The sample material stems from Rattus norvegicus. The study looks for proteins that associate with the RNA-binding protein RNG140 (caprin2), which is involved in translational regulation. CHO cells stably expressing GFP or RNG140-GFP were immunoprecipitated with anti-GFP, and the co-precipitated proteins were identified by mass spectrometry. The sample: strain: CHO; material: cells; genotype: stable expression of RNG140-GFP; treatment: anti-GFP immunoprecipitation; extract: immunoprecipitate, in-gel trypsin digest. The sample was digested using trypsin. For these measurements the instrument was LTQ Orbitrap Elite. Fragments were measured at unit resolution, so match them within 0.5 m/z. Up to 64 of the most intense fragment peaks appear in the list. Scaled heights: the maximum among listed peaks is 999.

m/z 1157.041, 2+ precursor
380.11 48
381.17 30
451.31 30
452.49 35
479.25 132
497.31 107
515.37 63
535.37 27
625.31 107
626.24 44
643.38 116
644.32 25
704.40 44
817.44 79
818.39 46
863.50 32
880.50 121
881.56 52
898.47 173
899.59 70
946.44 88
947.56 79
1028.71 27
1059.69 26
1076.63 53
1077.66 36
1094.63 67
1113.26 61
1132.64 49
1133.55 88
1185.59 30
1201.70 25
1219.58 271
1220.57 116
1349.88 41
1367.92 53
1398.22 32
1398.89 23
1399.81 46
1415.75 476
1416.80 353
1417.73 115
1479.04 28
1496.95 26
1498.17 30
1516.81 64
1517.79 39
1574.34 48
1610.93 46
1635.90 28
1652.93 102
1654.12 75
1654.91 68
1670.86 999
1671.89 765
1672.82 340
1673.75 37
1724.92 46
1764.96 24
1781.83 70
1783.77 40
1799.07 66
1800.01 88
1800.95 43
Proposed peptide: EQASVQPGTPVSWENNAENQK (high)
Modified residues: none; Formula: C97H149N29O37; Calculated mass: 2312.0669 Da; Share of listed intensity explained: 70%; Cleavages seen: 11 of 20; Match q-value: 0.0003; Protein: Caprin family member 2 (Caprin2, A0ABK0M449); Protein positions: 534-554; Residues the ladder does not order: E1-Q2, A3-V5, P7-G8, P10-V11, A17-K21
Ion assignments: 1670.86: y15+, 1671.89: y15+ M+1, 1415.75: y12+, 1416.80: y12+ M+1, 1219.58: y10+, 898.47: b9+, 880.50: b9-H2O+, 1220.57: y10+ M+1, 643.38: b6+, 497.31: b5-H2O+, 625.31: b6-H2O+, 1652.93: y15-H2O+, 946.44: y8+, 817.44: y7+, 1654.12: y15-H2O+ M+1, 1781.83: y16-NH3+, 899.59: b9+ M+1, 1094.63: b11+, 1516.81: y13+, 515.37: b5+, 1076.63: b11-H2O+, 1132.64: y9+, 818.39: y7+ M+1, 1610.93: b15+, 1724.92: b16+, 1517.79: y13+ M+1, 1028.71: y19++, 644.32: b6+ M+1, 1201.70: y10-H2O+